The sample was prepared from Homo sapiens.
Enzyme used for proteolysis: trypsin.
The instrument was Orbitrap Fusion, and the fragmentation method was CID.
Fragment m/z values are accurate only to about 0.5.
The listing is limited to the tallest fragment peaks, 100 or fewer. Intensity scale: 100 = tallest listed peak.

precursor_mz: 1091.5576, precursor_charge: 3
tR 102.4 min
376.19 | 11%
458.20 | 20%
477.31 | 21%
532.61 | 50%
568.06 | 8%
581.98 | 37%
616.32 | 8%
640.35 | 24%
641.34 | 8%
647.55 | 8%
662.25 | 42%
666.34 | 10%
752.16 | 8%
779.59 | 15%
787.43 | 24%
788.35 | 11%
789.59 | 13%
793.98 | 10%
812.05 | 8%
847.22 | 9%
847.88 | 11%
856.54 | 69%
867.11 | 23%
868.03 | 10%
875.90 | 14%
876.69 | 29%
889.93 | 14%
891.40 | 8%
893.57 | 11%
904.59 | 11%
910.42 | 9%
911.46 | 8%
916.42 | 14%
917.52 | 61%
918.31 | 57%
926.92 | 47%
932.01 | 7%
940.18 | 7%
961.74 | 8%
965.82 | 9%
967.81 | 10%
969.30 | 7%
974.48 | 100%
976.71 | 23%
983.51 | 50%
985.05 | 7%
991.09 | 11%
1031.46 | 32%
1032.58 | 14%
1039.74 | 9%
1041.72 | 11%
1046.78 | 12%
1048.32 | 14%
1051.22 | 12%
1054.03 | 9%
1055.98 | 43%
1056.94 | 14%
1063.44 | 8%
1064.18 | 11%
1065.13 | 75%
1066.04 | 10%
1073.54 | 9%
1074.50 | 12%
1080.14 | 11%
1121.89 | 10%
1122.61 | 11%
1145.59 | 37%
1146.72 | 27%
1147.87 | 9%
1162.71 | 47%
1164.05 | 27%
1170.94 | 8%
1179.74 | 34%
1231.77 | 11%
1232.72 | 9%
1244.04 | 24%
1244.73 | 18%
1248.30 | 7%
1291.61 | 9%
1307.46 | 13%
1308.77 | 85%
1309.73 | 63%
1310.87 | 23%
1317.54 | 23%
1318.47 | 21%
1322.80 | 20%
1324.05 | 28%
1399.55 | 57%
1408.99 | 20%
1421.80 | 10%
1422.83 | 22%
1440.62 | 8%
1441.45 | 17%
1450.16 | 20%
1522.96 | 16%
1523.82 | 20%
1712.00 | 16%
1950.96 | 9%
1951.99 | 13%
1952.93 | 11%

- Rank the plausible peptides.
  (+229.16)-IDAHLNK(+42.01)VC(+57.02)PTTETIYNDEFYTK(+229.16)
Match confidence: 99%
Could also be: none close

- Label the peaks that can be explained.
  b15-18^2+ or b15-17^2+ at 974.48, y8 at 1308.77, y8 isotope at 1309.73, b14-18^2+ at 917.52, b15^2+ at 983.51, b7^2+ at 532.61, b8 at 1162.71, y15^2+ at 1055.98, b9^2+ at 662.25, y7 at 1145.59, b8^2+ at 581.98, y6 at 1031.46, y7 isotope at 1146.72, y3 at 640.35, y4 at 787.43, b13-18^2+ at 867.11, y2 at 477.31, b2 at 458.20, b9 at 1322.80, b5 at 779.59, y5 at 916.42, y6 isotope at 1032.58, b13^2+ at 875.90, y14 isotope at 1951.99, b6 at 893.57, y4 isotope at 788.35, y1 at 376.19, b4 at 666.34, b17^2+ at 1121.89, y9 at 1421.80, y8-17 at 1291.61, y14 at 1950.96, y3 isotope at 641.34

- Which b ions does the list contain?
  b2, b4, b5, b6, b7, b8, b9, b13, b15 and b17.

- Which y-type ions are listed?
  y1, y2, y3, y4, y5, y6, y7, y8, y9, y14 and y15.

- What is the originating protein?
  Ubiquitin-like modifier-activating enzyme 6 (UBA6, A0AVT1), residues 538 to 560.

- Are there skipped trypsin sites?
  No.